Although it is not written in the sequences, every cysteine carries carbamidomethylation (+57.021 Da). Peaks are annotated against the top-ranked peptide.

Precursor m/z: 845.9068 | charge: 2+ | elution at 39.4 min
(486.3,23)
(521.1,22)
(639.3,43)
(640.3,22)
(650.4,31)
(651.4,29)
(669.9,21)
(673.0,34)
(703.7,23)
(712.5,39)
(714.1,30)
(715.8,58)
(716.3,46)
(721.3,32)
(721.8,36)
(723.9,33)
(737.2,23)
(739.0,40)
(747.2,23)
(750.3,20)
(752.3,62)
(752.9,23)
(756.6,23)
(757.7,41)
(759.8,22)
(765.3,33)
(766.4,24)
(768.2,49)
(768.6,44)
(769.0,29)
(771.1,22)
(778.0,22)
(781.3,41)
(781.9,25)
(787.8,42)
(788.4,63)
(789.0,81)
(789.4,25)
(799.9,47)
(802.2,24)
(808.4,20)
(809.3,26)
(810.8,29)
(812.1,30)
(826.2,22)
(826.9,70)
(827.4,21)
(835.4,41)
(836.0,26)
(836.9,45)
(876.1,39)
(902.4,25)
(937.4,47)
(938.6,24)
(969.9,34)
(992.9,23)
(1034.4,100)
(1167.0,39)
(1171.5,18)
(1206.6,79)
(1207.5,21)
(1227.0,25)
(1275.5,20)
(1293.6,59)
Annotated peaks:
y4 521.1
y5 650.4
y8 937.4
y9 1034.4
y11 1206.6
y12 1293.6
y15(2+) 781.9
y12-18 1275.5
parent-18(2+) 836.9
y8 13C 938.6
y11 13C 1207.5
First choice: GAVGLSGDPSSLESQMR, probability 99%
Modifications: none
Elemental formula: C68H115N21O27S
Theoretical neutral mass: 1689.7992 Da
Cleavages seen: 7 of 16
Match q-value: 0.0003
From protein: Nesprin-1 (Syne1, Q6ZWR6)
Location: 8323-8339
Protein's organism: Mus musculus

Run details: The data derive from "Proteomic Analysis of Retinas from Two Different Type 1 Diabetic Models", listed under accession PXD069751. Organism(s): Mus musculus. Sample conditions: material: retina. Proteins were subjected to digestion with trypsin. Tandem mass spectra were obtained on Orbitrap Eclipse by means of CID fragmentation. Expect fragment mass errors of up to 0.5 m/z.